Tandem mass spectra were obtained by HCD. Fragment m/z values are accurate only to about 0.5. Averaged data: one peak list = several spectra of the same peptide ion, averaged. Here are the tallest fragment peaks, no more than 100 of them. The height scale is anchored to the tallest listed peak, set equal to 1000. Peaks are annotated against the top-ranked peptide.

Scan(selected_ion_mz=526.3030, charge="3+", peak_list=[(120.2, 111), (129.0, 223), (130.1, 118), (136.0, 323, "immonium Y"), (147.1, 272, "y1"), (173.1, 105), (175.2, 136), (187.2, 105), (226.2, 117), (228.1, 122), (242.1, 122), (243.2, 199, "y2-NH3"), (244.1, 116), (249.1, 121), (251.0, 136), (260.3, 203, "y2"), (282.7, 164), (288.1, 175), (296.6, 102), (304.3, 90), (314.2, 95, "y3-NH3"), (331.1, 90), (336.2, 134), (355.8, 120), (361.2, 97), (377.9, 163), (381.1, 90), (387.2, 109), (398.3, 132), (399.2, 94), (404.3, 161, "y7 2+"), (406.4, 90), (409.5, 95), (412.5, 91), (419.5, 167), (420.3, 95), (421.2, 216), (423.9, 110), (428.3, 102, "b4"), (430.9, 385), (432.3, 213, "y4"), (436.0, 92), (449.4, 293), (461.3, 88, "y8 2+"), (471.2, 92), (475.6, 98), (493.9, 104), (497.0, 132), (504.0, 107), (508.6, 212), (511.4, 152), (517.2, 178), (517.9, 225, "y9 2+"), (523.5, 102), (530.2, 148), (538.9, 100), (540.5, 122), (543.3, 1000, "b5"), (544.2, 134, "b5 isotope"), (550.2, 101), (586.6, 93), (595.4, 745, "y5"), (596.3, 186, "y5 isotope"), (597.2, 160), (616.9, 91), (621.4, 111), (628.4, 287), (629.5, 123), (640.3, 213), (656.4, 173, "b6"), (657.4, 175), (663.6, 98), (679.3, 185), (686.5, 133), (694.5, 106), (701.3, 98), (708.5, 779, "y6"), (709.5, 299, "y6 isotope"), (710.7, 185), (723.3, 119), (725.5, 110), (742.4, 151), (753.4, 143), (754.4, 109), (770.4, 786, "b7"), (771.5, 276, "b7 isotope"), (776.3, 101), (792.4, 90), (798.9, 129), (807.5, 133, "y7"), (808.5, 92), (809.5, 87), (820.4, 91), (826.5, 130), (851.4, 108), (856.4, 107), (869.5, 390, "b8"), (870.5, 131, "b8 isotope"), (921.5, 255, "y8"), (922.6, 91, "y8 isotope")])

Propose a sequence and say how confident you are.
- KLADDINVLYTAIK [0.99]